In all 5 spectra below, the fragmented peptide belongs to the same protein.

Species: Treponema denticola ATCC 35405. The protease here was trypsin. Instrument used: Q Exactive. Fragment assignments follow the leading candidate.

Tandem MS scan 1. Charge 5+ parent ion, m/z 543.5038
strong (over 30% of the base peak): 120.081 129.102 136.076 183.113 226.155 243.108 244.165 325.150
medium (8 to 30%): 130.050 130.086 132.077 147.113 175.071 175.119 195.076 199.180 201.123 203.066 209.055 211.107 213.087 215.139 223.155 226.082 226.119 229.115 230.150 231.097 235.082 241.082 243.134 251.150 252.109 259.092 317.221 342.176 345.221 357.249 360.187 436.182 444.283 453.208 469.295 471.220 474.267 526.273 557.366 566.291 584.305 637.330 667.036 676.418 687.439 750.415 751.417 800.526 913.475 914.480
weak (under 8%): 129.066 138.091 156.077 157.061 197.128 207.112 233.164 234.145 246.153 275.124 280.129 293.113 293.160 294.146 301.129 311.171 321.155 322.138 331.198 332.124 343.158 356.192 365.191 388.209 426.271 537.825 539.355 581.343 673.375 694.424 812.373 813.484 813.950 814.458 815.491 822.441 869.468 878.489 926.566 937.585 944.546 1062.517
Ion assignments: y1 +K = 147.113, y2 +P = 244.165, y3 +L = 357.249, y6 +TTK = 687.439, y7 +L = 800.526, y8 +H = 937.585, y8++ = 469.295, y9++ +H = 537.825, y14++ = 815.491, y16++ +EE = 944.546, b2 +EV = 229.115, b3 +N = 343.158, b4 +Q = 471.220, b5 +L = 584.305, y1-H2O = 129.102, y1-NH3 = 130.086, y2-H2O = 226.155, b2-H2O = 211.107, b3-H2O = 325.150, b4-H2O = 453.208, b5-H2O = 566.291, a2 = 201.123, int(TTK) = 331.198, int(VNQ) = 342.176, int(NQL) = 356.192, int(LHH) = 388.209, int(LTTK) = 444.283
Putative peptide: EVNQLIEEETNKVLHHLTTKLPK
Confidence: 99%
Probable co-eluting peptide: DSFLNHYIYEVAR (3+), giving y1 = 175.119, b2 = 203.066, y2 = 246.153, y4 = 474.267, y5 = 637.330, y6 = 750.415, y7 = 913.475

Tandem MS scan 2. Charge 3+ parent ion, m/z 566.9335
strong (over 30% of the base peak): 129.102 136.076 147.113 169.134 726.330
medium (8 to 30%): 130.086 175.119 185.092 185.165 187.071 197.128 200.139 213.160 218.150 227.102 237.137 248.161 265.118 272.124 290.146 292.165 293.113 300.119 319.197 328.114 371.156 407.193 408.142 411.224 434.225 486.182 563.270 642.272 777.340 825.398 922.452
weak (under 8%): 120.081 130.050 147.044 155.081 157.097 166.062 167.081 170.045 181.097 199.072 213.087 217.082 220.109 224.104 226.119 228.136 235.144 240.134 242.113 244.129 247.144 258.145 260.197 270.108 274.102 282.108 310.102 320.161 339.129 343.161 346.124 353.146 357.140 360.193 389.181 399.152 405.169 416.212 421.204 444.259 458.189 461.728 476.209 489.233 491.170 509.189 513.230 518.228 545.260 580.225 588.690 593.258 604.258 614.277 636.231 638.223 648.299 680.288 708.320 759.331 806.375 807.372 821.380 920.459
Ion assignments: y1 +K = 147.113, y2 +A = 218.150, y3 +T = 319.197, y4 +D = 434.225, y5 +E = 563.270, y6 +Y = 726.330, y7 +V = 825.398, y8 +P = 922.452, y8++ = 461.728, b2 +YK = 292.165, b3 +D = 407.193, b6 +PSG = 648.299, b7 +E = 777.340, y1-H2O = 129.102, y1-NH3 = 130.086, y2-H2O = 200.139, y4-H2O = 416.212, y5-H2O = 545.260, y6-H2O = 708.320, b7-H2O = 759.331, int(PSG-H2O) = 224.104, int(PSG) = 242.113, int(SGE) = 274.102, int(DPS-H2O) = 282.108, int(DPS) = 300.119, int(EDT-H2O) = 328.114, int(EDT) = 346.124, int(DPSG) = 357.140, int(PVY) = 360.193, int(PSGE) = 371.156, int(YED) = 408.142, int(EPVY) = 489.233, int(YEDT) = 509.189, int(PVYED) = 604.258, immonium Y = 136.076
Putative peptide: YKDPSGEPVYEDTAK
Confidence: 99%

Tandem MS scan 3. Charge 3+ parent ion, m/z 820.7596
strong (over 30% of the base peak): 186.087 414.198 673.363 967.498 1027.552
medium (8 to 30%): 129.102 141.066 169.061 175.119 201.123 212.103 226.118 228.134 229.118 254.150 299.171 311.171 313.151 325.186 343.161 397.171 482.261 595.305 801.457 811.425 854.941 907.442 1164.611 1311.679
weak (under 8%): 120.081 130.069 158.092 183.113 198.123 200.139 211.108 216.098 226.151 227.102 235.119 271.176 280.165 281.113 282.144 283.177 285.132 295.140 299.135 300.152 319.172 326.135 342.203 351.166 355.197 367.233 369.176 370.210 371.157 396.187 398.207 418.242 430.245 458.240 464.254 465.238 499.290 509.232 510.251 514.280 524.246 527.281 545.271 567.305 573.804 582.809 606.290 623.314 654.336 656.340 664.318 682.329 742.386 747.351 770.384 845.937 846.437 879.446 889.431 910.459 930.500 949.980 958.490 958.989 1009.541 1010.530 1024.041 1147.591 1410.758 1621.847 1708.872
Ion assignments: y1 +R = 175.119, y3 +GS = 319.172, y4 +V = 418.242, y7 +PSA = 673.363, y8 +K = 801.457, y9 +E = 930.500, y10 +P = 1027.552, y10++ = 514.280, y11 +H = 1164.611, y11++ = 582.809, y12 +F = 1311.679, y12++ = 656.340, y13 +V = 1410.758, y15 +PN = 1621.847, y15++ = 811.425, y16 +S = 1708.872, y16++ = 854.941, y18++ +PQ = 967.498, y19++ +L = 1024.041, b2 +AN = 186.087, b3 +L = 299.171, b4 +D = 414.198, b5 +L = 527.281, y10-H2O = 1009.541, y10-NH3 = 1010.530, y11-NH3 = 1147.591, y11-H2O++ = 573.804, y16-H2O++ = 845.937, y17-NH3++ = 910.459, y18-H2O++ = 958.490, y18-NH3++ = 958.989, b2-NH3 = 169.061, b3-NH3 = 282.144, b4-H2O = 396.187, b4-NH3 = 397.171, b5-NH3 = 510.251, a2 = 158.092, a3 = 271.176, a5 = 499.290, int(PQ-CO) = 198.123, int(NL-CO) = 200.139, int(LD-CO) = 201.123, int(PN) = 212.103, int(QS) = 216.098, int(PQ) = 226.118, int(PE) = 227.102, int(NL) = 228.134, int(LD) = 229.118, int(HP) = 235.119, int(PQS-H2O) = 295.140, int(SPN) = 299.135, int(PNV) = 311.171, int(PQS) = 313.151, int(LDL) = 342.203, int(NLD) = 343.161, int(PEK) = 355.197, int(PNVF) = 458.240, int(PQSPN) = 524.246, int(PQSPNV) = 623.314, immonium F = 120.081, y16-H2O++ isotope = 846.437
Putative peptide: ANLDLPQSPNVFHPEKPSAVGSR
Confidence: 99%

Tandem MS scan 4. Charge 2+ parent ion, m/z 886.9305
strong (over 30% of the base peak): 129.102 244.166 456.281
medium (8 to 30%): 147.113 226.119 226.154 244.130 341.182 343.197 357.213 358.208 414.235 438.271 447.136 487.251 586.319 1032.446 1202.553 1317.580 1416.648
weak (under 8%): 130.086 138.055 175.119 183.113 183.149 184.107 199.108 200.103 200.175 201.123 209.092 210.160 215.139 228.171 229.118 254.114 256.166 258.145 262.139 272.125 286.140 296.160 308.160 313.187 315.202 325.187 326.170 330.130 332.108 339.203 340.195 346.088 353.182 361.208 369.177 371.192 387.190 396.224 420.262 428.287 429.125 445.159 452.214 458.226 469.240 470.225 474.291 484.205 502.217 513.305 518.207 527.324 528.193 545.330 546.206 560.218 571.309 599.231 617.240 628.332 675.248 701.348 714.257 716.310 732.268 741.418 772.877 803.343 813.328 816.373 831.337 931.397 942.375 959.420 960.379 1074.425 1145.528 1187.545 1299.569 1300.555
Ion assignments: y1 +K = 147.113, y2 +P = 244.166, y3 +N = 358.208, y4 +E = 487.251, y5 +V = 586.319, y6 +D = 701.348, y7 +D = 816.373, y8 +D = 931.397, y9 +T = 1032.446, y10 +I = 1145.528, y11 +G = 1202.553, y12 +D = 1317.580, y13 +V = 1416.648, y14++ +K = 772.877, b2 +ID = 229.118, b3 +K = 357.213, b4 +V = 456.281, b5 +D = 571.309, b6 +G = 628.332, b7 +I = 741.418, b11 = 1187.545, y1-H2O = 129.102, y1-NH3 = 130.086, y2-H2O = 226.154, y3-NH3 = 341.182, y4-H2O = 469.240, y4-NH3 = 470.225, y12-H2O = 1299.569, y12-NH3 = 1300.555, b3-H2O = 339.203, b4-H2O = 438.271, a2 = 201.123, a4 = 428.287, int(KV-CO) = 200.175, int(IT) = 215.139, int(KV) = 228.171, int(DK) = 244.130, int(VDG) = 272.125, int(DGI) = 286.140, int(DDV) = 330.130, int(TDD) = 332.108, int(DKV) = 343.197, int(DDD) = 346.088, int(DGIT) = 387.190, int(DDDV) = 445.159, int(TDDD) = 447.136, int(DKVD) = 458.226
Putative peptide: IDKVDGITDDDVENPK
Confidence: 99%

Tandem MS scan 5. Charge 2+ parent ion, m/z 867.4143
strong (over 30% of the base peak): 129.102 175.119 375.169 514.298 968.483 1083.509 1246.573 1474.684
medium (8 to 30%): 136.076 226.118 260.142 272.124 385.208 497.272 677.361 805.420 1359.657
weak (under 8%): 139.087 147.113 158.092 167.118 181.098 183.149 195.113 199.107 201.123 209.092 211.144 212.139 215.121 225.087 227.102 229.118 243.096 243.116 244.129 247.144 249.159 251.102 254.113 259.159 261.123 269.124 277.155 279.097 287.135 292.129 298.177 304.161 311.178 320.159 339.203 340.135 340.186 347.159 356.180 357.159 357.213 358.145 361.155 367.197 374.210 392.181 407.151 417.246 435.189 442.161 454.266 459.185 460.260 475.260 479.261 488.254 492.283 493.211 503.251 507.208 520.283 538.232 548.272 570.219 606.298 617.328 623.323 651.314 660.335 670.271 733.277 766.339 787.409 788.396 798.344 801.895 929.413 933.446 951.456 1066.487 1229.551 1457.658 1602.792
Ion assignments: y1 +R = 175.119, y2 +E = 304.161, y3 +I = 417.246, y4 +P = 514.298, y5 +Y = 677.361, y6 +Q = 805.420, y7 +Y = 968.483, y8 +D = 1083.509, y9 +Y = 1246.573, y10 +L = 1359.657, y11 +D = 1474.684, y12 +K = 1602.792, y12++ = 801.895, b2 +MK = 260.142, b3 +D = 375.169, b4 +L = 488.254, b5 +Y = 651.314, b6 +D = 766.339, b7 +Y = 929.413, y1-NH3 = 158.092, y2-NH3 = 287.135, y4-NH3 = 497.272, y5-NH3 = 660.335, y6-H2O = 787.409, y6-NH3 = 788.396, y7-NH3 = 951.456, y8-NH3 = 1066.487, y9-NH3 = 1229.551, y11-NH3 = 1457.658, b2-NH3 = 243.116, b3-H2O = 357.159, b3-NH3 = 358.145, a4 = 460.260, a5 = 623.323, int(PI-CO) = 183.149, int(DL-CO) = 201.123, int(PI) = 211.144, int(DL) = 229.118, int(KD) = 244.129, int(LY-CO) = 249.159, int(YD-CO) = 251.102, int(YP) = 261.123, int(LY) = 277.155, int(YD) = 279.097, int(YQ) = 292.129, int(PIE) = 340.186, int(KDL) = 357.213, int(YPI) = 374.210, int(DLY) = 392.181, int(YDY) = 442.161, int(YPIE) = 503.251, int(DLYD) = 507.208, int(YDYQ) = 570.219, immonium Y = 136.076
Putative peptide: MKDLYDYQYPIER
Confidence: 99%

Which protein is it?
Cytoplasmic filament protein A (cfpA, Q73PF7).

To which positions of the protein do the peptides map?
ANLDLPQSPNVFHPEKPSAVGSR (2-24), EVNQLIEEETNKVLHHLTTKLPK (37-59), IDKVDGITDDDVENPK (273-288), YKDPSGEPVYEDTAK (454-468), MKDLYDYQYPIER (508-520).

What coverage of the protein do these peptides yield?
Residue count: 90 covered of 682 total (13%).